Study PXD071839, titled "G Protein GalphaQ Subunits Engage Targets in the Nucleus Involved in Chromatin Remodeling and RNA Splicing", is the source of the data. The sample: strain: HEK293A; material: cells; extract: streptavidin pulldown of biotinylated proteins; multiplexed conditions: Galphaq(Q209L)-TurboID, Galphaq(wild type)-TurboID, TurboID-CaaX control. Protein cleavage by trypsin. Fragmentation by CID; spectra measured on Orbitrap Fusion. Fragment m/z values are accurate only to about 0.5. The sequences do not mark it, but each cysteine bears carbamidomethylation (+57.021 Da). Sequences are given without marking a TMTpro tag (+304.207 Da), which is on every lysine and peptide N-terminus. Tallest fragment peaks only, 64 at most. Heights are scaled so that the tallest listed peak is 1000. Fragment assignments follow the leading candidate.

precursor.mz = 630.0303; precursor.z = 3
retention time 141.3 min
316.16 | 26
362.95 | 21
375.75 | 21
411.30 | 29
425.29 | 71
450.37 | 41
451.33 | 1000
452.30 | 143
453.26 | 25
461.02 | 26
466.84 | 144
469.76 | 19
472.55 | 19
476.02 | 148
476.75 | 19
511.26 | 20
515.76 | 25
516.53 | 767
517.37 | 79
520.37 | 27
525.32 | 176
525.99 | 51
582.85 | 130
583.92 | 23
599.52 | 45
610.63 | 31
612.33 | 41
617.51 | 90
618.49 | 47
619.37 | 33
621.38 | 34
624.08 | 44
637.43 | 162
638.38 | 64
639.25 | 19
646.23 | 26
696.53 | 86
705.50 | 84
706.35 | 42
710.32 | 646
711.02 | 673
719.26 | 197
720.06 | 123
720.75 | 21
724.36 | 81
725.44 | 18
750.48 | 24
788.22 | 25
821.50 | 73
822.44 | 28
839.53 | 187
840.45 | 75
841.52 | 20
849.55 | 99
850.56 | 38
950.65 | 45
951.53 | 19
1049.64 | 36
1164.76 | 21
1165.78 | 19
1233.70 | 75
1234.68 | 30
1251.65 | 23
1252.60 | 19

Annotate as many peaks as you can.
451.33 = y1 +K; 637.43 = y2 +W; 724.36 = y3 +S; 839.53 = y4 +D; 520.37 = y6^2+ +TV; 750.48 = b4; 849.55 = b5 +V; 425.29 = b5^2+; 950.65 = b6 +T; 476.02 = b6^2+; 1049.64 = b7 +V; 525.32 = b7^2+; 1164.76 = b8 +D; 582.85 = b8^2+; 1251.65 = b9 +S; 719.26 = b10^2+ +W; 821.50 = y4-H2O; 466.84 = b6-H2O^2+; 516.53 = b7-H2O^2+; 1233.70 = b9-H2O; 617.51 = b9-H2O^2+; 710.32 = b10-H2O^2+; 452.30 = y1 isotope; 638.38 = y2 isotope; 725.44 = y3 isotope; 840.45 = y4 isotope; 850.56 = b5 isotope; 951.53 = b6 isotope; 1165.78 = b8 isotope; 1234.68 = b9-H2O isotope

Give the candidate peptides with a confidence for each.
ALFNVTVDSWK
Confidence in the match: 0.99